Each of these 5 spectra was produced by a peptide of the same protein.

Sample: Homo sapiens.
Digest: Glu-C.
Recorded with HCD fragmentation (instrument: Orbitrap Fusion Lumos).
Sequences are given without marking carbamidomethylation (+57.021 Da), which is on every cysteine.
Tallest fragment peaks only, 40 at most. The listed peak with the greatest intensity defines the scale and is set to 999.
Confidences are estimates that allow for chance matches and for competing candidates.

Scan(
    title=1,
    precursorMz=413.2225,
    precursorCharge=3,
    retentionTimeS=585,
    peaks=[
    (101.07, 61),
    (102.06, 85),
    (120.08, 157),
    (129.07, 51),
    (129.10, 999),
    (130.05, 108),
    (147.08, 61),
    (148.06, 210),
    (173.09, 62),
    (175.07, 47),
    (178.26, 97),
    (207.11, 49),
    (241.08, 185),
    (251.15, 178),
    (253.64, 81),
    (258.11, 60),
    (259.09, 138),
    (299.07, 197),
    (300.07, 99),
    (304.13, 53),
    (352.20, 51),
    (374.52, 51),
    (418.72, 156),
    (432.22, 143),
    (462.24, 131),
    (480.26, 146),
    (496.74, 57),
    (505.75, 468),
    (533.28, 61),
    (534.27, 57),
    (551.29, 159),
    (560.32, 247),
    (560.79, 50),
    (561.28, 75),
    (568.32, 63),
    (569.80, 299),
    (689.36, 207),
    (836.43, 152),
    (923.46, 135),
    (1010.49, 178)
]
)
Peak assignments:
ion	m/z
Imm-Q	101.07
Imm-E	102.06
Imm-F	120.08
y1-H2O	130.05
internal SS-CO	147.08
y1	148.06
internal SS	175.07
y2-H2O	258.11
y2-NH3	259.09
y6^2+	418.72
y3	432.22
y7^2+	462.24
y8-H2O^2+	496.74
y8^2+	505.75
y4	560.32
y9-H2O^2+	560.79
y9-NH3^2+	561.28
y9^2+	569.80
y5	689.36
y6	836.43
y7	923.46
y8	1010.49
Candidate sequences:
#1 VKSSFEKRQE: very strong

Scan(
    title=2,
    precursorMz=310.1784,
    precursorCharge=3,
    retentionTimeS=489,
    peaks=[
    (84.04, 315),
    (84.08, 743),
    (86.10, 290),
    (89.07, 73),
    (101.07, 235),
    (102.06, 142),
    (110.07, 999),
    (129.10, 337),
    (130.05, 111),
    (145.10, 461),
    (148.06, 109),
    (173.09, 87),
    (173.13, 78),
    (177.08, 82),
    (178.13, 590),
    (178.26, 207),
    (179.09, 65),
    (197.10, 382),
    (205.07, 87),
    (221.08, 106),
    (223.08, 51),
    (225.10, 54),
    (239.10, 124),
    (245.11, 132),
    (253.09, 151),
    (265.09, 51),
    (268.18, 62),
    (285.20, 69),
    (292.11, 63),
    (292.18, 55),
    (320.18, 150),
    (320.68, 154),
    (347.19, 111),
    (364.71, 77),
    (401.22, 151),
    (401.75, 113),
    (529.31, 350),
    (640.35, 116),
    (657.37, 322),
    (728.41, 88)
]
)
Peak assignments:
ion	m/z
Imm-E-H2O	84.04
Imm-K-NH3	84.08
Imm-Q	101.07
Imm-E	102.06
y1-H2O	130.05
y1	148.06
a2	173.13
y2	245.11
y5-H2O^2+	320.18
y5-NH3^2+	320.68
y6^2+	364.71
y3	401.22
y4	529.31
y5-NH3	640.35
y5	657.37
y6	728.41
Candidate sequences:
#1 VTAQKRPE: very strong

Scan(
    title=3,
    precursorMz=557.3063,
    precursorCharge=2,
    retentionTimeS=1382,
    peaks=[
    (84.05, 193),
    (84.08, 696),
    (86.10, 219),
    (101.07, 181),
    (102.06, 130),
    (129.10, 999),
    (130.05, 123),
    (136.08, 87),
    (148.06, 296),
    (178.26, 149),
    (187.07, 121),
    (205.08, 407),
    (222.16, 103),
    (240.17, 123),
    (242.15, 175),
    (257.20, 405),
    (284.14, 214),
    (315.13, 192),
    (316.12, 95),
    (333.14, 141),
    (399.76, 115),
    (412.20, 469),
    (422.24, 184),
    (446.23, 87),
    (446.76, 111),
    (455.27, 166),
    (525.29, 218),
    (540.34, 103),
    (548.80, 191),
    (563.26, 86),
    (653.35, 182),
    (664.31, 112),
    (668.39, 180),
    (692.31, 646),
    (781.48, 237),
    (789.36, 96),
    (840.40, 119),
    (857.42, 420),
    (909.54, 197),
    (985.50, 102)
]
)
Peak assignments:
ion	m/z
Imm-E-H2O	84.05
Imm-K-NH3	84.08
Imm-L/I	86.10
Imm-Q	101.07
Imm-E	102.06
y1-H2O	130.05
y1	148.06
y2-H2O	187.07
y2	205.08
b2-NH3	240.17
internal QL	242.15
b2	257.20
internal PW	284.14
y3-H2O	315.13
y3-NH3	316.12
y3	333.14
internal PWQ	412.20
y4	446.23
b7-NH3^2+	446.76
b7^2+	455.27
internal PWQL	525.29
b4	540.34
precursor-NH3^2+	548.80
internal PWQLQ	653.35
b5	668.39
b6	781.48
y7-NH3	840.40
y7	857.42
b7	909.54
Candidate sequences:
#1 KKPWQLQGE: very strong

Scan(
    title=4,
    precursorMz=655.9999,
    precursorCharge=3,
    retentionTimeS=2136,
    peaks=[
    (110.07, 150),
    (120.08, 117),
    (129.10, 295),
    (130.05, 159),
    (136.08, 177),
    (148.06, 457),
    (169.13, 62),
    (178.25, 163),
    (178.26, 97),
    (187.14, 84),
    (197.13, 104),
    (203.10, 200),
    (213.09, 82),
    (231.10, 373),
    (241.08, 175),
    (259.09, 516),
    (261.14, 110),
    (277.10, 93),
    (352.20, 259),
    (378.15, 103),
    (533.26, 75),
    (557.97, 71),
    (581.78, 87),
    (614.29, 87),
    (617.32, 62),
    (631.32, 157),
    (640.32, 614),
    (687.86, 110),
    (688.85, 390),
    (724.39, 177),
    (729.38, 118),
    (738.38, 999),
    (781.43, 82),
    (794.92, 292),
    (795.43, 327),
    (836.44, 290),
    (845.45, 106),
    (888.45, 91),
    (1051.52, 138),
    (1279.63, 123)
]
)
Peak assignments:
ion	m/z
Imm-H	110.07
Imm-F	120.08
y1-H2O	130.05
y1	148.06
a2	187.14
b2-H2O	197.13
internal TE-CO	203.10
internal TE-H2O	213.09
internal TE	231.10
y2-H2O	259.09
y2	277.10
b3	352.20
y3	378.15
b5	614.29
b11-H2O^2+	631.32
b11^2+	640.32
b12^2+	688.85
b13-H2O^2+	729.38
b13^2+	738.38
b14^2+	794.92
b14^2+ isotope	795.43
b15-H2O^2+	836.44
b15^2+	845.45
b11	1279.63
Candidate sequences:
#1 TLHFDHAVRMAPVITEE: very strong

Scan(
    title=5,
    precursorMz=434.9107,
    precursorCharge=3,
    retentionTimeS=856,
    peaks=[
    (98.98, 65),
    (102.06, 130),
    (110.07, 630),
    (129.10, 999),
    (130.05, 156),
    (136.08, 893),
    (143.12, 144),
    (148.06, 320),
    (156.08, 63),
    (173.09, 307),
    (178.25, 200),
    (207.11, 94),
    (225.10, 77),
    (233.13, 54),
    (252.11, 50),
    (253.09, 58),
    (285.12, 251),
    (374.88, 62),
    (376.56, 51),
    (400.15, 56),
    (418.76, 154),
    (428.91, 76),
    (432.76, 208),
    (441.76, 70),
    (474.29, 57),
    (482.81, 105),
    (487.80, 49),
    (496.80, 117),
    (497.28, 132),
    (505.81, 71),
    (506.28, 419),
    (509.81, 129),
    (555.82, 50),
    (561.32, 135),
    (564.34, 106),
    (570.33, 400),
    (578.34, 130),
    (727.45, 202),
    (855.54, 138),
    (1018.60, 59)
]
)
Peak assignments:
ion	m/z
Imm-E	102.06
Imm-H	110.07
y1-H2O	130.05
Imm-Y	136.08
y1	148.06
internal DH-CO	225.10
internal DH	253.09
y2	285.12
y3	400.15
precursor-H2O^3+	428.91
y8-H2O^2+	497.28
y8^2+	506.28
b8^2+	509.81
y9-H2O^2+	561.32
y9^2+	570.33
b9^2+	578.34
b8	1018.60
Candidate sequences:
#1 YKKRLTLDHE: very strong

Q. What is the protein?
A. U3 small nucleolar ribonucleoprotein protein MPP10 (MPHOSPH10, O00566).

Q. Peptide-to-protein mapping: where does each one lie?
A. VKSSFEKRQE (356-365), KKPWQLQGE (381-389), VTAQKRPE (390-397), TLHFDHAVRMAPVITEE (404-420), YKKRLTLDHE (454-463).

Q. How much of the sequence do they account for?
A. The peptides cover 54 of the 681 residues, i.e. 8%.